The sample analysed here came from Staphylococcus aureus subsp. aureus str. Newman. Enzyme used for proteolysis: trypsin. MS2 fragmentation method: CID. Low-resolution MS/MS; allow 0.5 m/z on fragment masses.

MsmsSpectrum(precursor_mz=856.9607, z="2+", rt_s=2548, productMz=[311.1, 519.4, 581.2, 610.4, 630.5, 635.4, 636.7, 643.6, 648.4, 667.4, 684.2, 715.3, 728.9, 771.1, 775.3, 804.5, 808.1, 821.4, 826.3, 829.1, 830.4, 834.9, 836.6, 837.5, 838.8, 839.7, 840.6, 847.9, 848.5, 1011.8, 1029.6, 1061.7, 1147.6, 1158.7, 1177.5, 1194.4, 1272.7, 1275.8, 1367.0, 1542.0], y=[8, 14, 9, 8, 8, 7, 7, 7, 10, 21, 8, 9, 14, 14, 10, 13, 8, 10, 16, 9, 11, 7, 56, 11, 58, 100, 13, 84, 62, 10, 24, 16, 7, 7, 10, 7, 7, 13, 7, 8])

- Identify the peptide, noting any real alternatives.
  QQALNEGK(+8.01)PENIVEK(+8.01) (almost certain, 99%)

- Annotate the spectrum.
  b3-NH3 311.1; y5 610.4; y11²⁺ 636.7; b6-NH3 667.4; b6 684.2; b13²⁺ 715.3; y13²⁺ 728.9; y7 836.6; y7 iso1 837.5; precursor-H2O²⁺ 847.9; y9 1029.6; y10 1158.7; y11 1272.7

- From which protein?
  Elongation factor Ts (tsf, A6QGF7), residues 212 to 226.

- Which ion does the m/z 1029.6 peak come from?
  The peak at m/z 1029.6 belongs to y9, i.e. the last 9 residues (GKPENIVEK), charge 1+.